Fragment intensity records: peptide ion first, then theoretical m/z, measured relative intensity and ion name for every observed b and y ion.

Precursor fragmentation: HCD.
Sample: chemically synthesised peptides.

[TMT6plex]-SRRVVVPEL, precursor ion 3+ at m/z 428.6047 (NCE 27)
576.856; 10000 "b8++" | 463.809; 3601 "b6++" | 132.102; 2600 "y1"
358.197; 900 "y3" | 414.274; 900 "b5++" | 512.335; 300 "b7++"
315.206; 200 "b3++" | 406.255; 200 "y7++" | 364.740; 100 "b4++"

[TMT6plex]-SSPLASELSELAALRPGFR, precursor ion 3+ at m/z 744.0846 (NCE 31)
877.996; 10000 "b15++" | 1028.568; 8999 "b18++" | 914.010; 8198 "y17++"
476.262; 7798 "y4" | 500.806; 6401 "y9++" | 175.119; 6299 "y1"
901.483; 6299 "b7" | 665.385; 4600 "y12++" | 957.526; 4500 "y18++"
1014.567; 4299 "b8" | 404.234; 4199 "b2" | 685.408; 3701 "b5"
1230.641; 3201 "b10" | 317.202; 3101 "b1" | 614.371; 2300 "b4"
773.423; 2000 "y14++" | 772.440; 1801 "b6" | 808.941; 1600 "y15++"
887.521; 1300 "y8" | 816.484; 1100 "y7" | 408.746; 900 "y7++"
444.264; 800 "y8++" | 565.327; 800 "y10++" | 632.363; 800 "y5"
865.483; 800 "y16++" | 1000.605; 800 "y9" | 1101.599; 800 "b9"
608.844; 700 "y11++" | 1414.763; 600 "b12" | 316.685; 500 "y5++"
373.227; 400 "y6++"

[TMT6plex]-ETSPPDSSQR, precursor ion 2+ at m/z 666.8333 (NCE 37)
477.242; 10000 "y4" | 856.425; 7402 "b6" | 547.292; 5298 "b3"
175.119; 4399 "y1" | 786.374; 3301 "y7" | 974.454; 2700 "y9"
359.213; 2600 "b1" | 460.260; 1899 "b2" | 873.406; 1500 "y8"
943.457; 1100 "b7" | 1030.489; 1000 "b8" | 689.321; 800 "y6"

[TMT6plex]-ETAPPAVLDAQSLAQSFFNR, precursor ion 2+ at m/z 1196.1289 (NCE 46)
359.213; 10000 "b1" | 460.260; 8101 "b2" | 531.298; 3601 "b3"
175.119; 1801 "y1" | 796.440; 900 "b6" | 628.350; 800 "b4"
1268.638; 600 "y11" | 583.299; 500 "y4" | 670.331; 500 "y5"
436.230; 400 "y3" | 289.162; 300 "y2" | 869.426; 300 "y7"
895.509; 300 "b7" | 798.389; 200 "y6" | 982.510; 200 "y8"
1069.542; 200 "y9" | 1008.593; 100 "b8" | 1123.620; 100 "b9"
1383.665; 100 "y12"

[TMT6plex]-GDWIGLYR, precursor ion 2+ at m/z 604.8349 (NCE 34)
807.451; 10000 "y6" | 758.403; 9102 "b5" | 402.219; 8799 "b2"
871.488; 7300 "b6" | 175.119; 7100 "y1" | 588.298; 3799 "b3"
701.382; 2900 "b4" | 1034.551; 2100 "b7" | 508.288; 1400 "y4"
621.372; 1100 "y5" | 922.478; 800 "y7" | 338.182; 700 "y2"
287.192; 300 "b1" | 451.266; 200 "y3"